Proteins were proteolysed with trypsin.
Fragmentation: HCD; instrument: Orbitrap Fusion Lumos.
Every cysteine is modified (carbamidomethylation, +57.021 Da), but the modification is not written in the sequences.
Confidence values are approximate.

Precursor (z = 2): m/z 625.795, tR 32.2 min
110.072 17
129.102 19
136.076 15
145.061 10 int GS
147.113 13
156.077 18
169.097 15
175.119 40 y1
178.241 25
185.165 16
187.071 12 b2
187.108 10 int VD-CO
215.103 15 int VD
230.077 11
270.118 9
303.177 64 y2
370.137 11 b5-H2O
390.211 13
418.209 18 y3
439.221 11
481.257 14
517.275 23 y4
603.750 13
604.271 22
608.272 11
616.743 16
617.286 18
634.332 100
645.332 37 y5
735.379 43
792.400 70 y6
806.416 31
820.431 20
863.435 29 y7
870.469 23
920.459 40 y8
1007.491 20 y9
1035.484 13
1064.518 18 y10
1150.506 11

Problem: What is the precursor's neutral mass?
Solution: 1249.575 Da, found by subtracting 1.00728 from the m/z and multiplying the difference by 2.

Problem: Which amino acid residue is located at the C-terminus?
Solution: It is arginine (R).

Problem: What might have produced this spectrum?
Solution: ADGSGAFQVDQR (prob. 0.99)

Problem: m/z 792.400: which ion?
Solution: Identity of m/z 792.400: y6 - the last 6 residues (FQVDQR), charge 1+.